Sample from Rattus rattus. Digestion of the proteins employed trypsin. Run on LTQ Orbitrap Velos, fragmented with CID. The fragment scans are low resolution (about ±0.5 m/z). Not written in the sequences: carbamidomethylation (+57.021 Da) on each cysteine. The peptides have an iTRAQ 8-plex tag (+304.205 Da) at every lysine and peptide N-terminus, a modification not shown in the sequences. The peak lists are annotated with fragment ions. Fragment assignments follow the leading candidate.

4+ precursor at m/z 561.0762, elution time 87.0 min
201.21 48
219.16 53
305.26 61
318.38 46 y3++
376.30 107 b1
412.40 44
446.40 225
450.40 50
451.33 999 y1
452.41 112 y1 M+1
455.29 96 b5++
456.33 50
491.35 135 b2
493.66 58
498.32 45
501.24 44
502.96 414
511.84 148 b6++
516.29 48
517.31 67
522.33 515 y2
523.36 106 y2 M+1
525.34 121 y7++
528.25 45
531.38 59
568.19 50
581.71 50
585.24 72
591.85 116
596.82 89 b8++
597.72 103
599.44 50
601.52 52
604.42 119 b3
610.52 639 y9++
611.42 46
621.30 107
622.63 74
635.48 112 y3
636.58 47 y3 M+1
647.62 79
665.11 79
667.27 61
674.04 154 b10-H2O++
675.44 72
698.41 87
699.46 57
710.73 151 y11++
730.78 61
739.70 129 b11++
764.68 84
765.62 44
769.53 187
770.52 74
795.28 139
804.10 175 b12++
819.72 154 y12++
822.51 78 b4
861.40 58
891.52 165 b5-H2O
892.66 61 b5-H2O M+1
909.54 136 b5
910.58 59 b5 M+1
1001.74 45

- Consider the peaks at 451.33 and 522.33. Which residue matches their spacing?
  The spacing comes out at 71.00. That corresponds to alanine (A), residue mass 71.04.

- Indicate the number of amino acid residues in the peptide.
  A total of 15 residues.

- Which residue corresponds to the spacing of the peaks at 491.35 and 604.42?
  The spacing comes out at 113.07. That corresponds to leucine or isoleucine (L/I), residue mass 113.08.

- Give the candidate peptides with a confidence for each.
  ADIW[Dioxidation]SLGITAIELAK
Confidence: good

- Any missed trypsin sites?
  None present.

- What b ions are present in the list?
  b1, b2, b3, b4, b5, b6, b8, b11 and b12.

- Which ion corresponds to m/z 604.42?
  The identity of the m/z 604.42 peak is b3: the first 3 residues (ADI), charge 1+.